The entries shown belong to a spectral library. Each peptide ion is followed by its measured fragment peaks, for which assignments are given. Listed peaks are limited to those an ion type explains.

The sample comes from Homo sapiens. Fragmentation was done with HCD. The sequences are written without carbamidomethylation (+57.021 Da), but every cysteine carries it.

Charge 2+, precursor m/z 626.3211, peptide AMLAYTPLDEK
```
129.103 / 166 <y1-H2O>
130.087 / 37 <y1-NH3>
136.076 / 197 <imm. Y>
147.114 / 56 <y1>
157.135 / 172 <int(LA-CO)>
175.091 / 779 <a2>
185.130 / 180 <int(LA)>
203.086 / 844 <b2>
211.147 / 34 <int(PL)>
217.139 / 42 <int(ML-CO)>
245.133 / 50 <int(ML)>
258.147 / 231 <y2-H2O>
276.157 / 253 <y2>
298.157 / 50 <b3-H2O>
316.172 / 305 <b3>
326.172 / 369 <int(PLD)>
387.208 / 45 <b4>
391.187 / 194 <y3>
427.220 / 59 <int(TPLD)>
455.217 / 197 <int(PLDE)>
601.322 / 999 <y5>
702.370 / 252 <y6>
865.429 / 438 <y7>
918.472 / 70 <y8-H2O>
936.476 / 330 <y8>
1049.566 / 91 <y9>
```
Estimated confidence: 99%

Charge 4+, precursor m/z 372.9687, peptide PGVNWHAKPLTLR
```
110.072 / 325 <imm. H>
127.087 / 73 <a2>
155.082 / 239 <b2>
159.092 / 391 <imm. W>
175.120 / 494 <y1>
254.151 / 123 <b3>
271.141 / 79 <int(GVN)>
288.204 / 303 <y2>
291.193 / 72 <y5-H2O++>
300.198 / 189 <y5++>
312.532 / 69 <y8+++>
337.199 / 82 <int(HAK)>
346.171 / 83 <b6++>
368.195 / 151 <b4>
389.252 / 906 <y3>
438.188 / 126 <int(NWH)>
445.736 / 109 <b8++>
468.295 / 402 <y8++>
502.337 / 277 <y4>
509.227 / 105 <int(NWHA)>
561.334 / 121 <y9++>
581.382 / 101 <y5-H2O>
599.390 / 999 <y5>
609.844 / 88 <y10-NH3++>
618.357 / 285 <y10++>
727.485 / 245 <y6>
798.522 / 383 <y7>
935.577 / 102 <y8>
```
Estimated confidence: 99%

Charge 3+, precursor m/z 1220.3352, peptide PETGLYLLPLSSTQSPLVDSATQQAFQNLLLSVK
```
120.082 / 258 <imm. F>
129.103 / 226 <y1-H2O>
130.087 / 80 <y1-NH3>
136.077 / 77 <imm. Y>
147.114 / 388 <y1>
183.150 / 169 <int(LP-CO)>
211.145 / 207 <int(LP)>
227.104 / 135 <b2>
246.181 / 222 <y2>
328.151 / 205 <b3>
333.216 / 764 <y3>
385.170 / 64 <b4>
425.240 / 81 <int(PLVD)>
446.300 / 469 <y4>
470.266 / 69 <a5>
498.256 / 185 <b5>
559.383 / 209 <y5>
614.312 / 63 <int(PLSSTQ)>
633.323 / 70 <a6>
661.313 / 280 <b6>
746.406 / 183 <a7>
774.405 / 571 <b7>
786.502 / 200 <y7>
859.497 / 259 <a8>
869.475 / 151 <b8-H2O>
887.492 / 999 <b8>
1028.078 / 80 <y19-NH3++>
1036.573 / 140 <y19++>
1061.631 / 355 <y9>
1071.579 / 69 <y20-NH3++>
1132.677 / 408 <y10>
1260.745 / 266 <y11>
1378.237 / 152 <y26-NH3++>
1386.755 / 284 <y26++>
1388.800 / 254 <y12>
1489.835 / 307 <y13>
1490.820 / 270 <y28-H2O++>
1587.814 / 86 <b15>
1588.813 / 151 <b15 M+1>
1762.911 / 208 <y16>
```
Estimated confidence: 99%